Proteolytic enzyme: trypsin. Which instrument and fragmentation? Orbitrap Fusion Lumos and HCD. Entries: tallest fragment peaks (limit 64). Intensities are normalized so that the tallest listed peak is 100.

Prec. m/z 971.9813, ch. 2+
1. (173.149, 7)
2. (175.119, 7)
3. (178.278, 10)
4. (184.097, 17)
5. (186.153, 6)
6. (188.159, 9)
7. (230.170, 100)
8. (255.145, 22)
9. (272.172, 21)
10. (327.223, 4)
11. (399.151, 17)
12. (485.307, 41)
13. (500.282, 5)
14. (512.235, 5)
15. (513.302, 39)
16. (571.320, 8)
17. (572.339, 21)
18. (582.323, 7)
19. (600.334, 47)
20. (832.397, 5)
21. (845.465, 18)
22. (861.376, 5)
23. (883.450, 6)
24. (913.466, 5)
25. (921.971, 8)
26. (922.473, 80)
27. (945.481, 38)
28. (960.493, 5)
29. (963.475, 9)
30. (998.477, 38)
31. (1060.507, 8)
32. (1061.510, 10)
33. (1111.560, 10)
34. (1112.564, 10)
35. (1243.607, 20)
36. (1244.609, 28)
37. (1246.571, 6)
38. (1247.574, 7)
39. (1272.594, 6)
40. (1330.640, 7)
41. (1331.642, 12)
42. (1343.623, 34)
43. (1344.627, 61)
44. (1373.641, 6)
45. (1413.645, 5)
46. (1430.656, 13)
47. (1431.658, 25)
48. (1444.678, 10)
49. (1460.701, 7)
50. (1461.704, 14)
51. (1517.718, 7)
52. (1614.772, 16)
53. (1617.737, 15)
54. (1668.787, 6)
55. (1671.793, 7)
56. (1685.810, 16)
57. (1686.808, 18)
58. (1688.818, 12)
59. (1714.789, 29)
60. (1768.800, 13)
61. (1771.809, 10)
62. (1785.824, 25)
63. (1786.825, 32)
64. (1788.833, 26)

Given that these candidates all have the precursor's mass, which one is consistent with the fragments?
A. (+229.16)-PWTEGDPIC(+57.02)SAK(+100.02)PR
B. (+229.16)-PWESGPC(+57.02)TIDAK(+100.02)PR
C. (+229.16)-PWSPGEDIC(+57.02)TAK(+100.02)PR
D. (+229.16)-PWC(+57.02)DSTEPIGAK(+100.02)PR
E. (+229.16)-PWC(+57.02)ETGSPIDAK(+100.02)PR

The peptide is (+229.16)-PWSPGEDIC(+57.02)TAK(+100.02)PR (C).

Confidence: 0.90
Fragment matches:
175.119  y1 +R
272.172  y2 +P
500.282  y3 +K(+100.02)
571.320  y4 +A
832.397  y6 +C(+57.02)T
945.481  y7 +I
1060.507  y8 +D
1246.571  y10 +GE
1343.623  y11 +P
1430.656  y12 +S
327.223  b1 +(+229.16)-P
513.302  b2 +W
600.334  b3 +S
883.450  b6 +PGE
998.477  b7 +D
1111.560  b8 +I
1671.793  b12
255.145  y2-17
582.323  b3-18
485.307  a2
572.339  a3
399.151  internal PGED
512.235  internal PGEDI
230.170  tag ion
1061.510  y8 iso1
1112.564  b8 iso1
1247.574  y10 iso1